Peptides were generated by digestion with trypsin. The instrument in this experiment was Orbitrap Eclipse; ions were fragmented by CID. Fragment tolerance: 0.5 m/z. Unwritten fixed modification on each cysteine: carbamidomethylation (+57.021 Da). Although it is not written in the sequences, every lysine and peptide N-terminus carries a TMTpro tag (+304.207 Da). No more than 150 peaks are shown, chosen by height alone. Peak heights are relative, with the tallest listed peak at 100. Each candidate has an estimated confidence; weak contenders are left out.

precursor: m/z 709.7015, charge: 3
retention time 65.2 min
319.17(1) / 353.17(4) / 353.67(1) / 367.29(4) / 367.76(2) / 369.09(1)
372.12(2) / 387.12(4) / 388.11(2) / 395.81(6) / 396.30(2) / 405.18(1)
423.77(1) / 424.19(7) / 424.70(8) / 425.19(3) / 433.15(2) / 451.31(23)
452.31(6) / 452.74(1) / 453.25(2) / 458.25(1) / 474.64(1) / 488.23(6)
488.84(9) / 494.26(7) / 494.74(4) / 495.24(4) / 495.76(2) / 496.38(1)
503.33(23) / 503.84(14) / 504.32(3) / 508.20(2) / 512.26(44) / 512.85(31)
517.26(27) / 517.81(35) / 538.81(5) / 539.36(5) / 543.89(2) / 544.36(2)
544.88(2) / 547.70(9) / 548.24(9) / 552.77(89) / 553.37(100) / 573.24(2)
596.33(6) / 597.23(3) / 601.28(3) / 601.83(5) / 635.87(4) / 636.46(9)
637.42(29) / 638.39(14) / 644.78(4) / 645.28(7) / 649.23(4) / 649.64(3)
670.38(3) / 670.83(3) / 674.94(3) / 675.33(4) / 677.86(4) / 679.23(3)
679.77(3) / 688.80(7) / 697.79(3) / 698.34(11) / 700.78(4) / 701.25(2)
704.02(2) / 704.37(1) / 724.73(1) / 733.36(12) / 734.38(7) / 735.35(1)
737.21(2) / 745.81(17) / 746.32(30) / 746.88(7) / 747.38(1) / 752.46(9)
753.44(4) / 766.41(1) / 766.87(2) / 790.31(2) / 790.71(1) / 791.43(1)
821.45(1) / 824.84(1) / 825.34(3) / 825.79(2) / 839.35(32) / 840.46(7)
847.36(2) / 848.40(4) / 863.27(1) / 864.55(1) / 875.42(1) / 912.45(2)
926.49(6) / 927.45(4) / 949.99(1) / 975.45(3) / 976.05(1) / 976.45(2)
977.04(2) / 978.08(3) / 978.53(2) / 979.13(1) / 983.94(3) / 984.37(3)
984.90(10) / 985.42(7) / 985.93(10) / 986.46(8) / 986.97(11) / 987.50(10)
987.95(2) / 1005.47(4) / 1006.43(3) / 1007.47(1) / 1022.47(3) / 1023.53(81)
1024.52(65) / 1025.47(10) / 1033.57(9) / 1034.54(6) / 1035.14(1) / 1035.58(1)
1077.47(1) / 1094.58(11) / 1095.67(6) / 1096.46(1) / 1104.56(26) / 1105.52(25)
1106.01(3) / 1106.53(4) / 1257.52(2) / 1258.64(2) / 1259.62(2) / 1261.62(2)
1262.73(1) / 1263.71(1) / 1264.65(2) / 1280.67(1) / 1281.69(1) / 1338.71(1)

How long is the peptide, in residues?
Residue count: 13.

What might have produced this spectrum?
QYHGGWAPSSDWK
Conf.: firm, 99%
Also possible: nothing close

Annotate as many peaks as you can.
451.31 y1; 452.31 y1+i; 503.33 y6-H2O(2+); 512.26 y6(2+); 517.26 b6(2+); 547.70 y7(2+); 552.77 b7(2+); 596.33 b2; 597.23 b2+i; 601.28 b8(2+); 637.42 y2; 638.39 y2+i; 644.78 b9(2+); 698.34 y10(2+); 733.36 b3; 746.32 b11(2+); 752.46 y3; 753.44 y3+i; 839.35 y4; 840.46 y4+i; 847.36 b5; 926.49 y5; 927.45 y5+i; 1023.53 y6; 1024.52 y6+i; 1033.57 b6; 1034.54 b6+i; 1094.58 y7; 1095.67 y7+i; 1104.56 b7

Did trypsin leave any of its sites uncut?
No missed cleavages.

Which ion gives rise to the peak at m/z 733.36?
At m/z 733.36 the ion is b3, which denotes the first 3 residues (QYH), charge 1+.

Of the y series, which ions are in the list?
y1, y2, y3, y4, y5, y6, y7 and y10.

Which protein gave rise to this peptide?
Transcriptional regulator, ArsR family (KY5_7522c, A0A291QL40), residues 134 to 146.